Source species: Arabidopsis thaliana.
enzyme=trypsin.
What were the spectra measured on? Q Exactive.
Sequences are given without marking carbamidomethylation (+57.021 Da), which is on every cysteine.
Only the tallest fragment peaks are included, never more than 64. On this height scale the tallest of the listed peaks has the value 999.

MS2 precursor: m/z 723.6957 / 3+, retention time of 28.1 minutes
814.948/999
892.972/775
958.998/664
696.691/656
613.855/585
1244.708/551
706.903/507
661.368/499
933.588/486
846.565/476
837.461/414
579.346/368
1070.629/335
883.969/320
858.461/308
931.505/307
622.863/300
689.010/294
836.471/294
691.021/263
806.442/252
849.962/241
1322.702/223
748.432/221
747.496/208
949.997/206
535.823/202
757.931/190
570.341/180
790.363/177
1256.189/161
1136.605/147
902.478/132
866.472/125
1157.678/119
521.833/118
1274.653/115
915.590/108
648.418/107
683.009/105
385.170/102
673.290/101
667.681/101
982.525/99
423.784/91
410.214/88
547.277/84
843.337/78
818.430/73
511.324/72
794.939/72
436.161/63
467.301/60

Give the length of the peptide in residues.
It has 21 residues.

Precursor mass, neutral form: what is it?
Result 2168.065 Da; calc: (m/z − 1.00728) × 3.

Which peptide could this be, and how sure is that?
ALRPPLVVSHSSPATDSSNM[+15.9949]S, 0.99

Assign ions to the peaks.
b6 at 648.418, b7 at 747.496, b8 at 846.565, b8^2+ at 423.784, b9 at 933.588, b9^2+ at 467.301, b10 at 1070.629, b10^2+ at 535.823, b11 at 1157.678, b11^2+ at 579.346, b12 at 1244.708, b12^2+ at 622.863, b14^2+ at 706.903, b16^2+ at 814.948, b17^2+ at 858.461, b19^2+ at 958.998, b9-18 at 915.590, b11-18^2+ at 570.341, b12-18^2+ at 613.855, b15-18^2+ at 748.432, b16-17^2+ at 806.442, b18-18^2+ at 892.972, b19-18^2+ at 949.997, PATD internal at 385.170

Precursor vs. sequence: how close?
By calculation the m/z is 723.6917, which means an error of +5.6 ppm.

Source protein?
Large ribosomal subunit protein uL30m (At5g55140, A0A178U792), residues 89 to 109.

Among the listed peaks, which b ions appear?
b6, b7, b8, b9, b10, b11, b12, b14, b16, b17 and b19.